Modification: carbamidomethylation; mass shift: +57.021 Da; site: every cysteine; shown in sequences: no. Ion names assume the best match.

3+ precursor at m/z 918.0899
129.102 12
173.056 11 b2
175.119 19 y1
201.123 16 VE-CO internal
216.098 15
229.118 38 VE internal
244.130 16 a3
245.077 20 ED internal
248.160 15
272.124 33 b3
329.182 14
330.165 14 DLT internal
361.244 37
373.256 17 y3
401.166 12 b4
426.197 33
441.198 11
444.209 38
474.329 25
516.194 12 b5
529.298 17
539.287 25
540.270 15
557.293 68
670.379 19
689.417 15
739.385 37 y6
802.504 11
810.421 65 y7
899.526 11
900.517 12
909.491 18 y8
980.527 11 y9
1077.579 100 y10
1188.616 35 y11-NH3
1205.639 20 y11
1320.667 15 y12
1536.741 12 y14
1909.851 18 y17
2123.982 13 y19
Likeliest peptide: DGVEDLTLDEETDDQPAVAHNDVVR (confidence 99%)
Precursor error: +0.3 ppm; Explained intensity: 59%; Cleavages seen: 16 of 24; Neutral mass: 2751.248 Da; Stretches of unproven order: D1-G2, T7-L8, D9-E11, T12-D13, H20-D22

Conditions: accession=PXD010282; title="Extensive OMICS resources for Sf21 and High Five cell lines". The study's record names Spodoptera frugiperda and Trichoplusia ni. Experimental condition: strain: Sf21; material: cells; extract: tryptic peptides, high pH reversed-phase prefractionated; method: MaxQuant Andromeda peak list, HCD FTMS. Cleavage enzyme: trypsin. Fragment peaks have been charge-reduced to 1+ wherever their charge could be determined.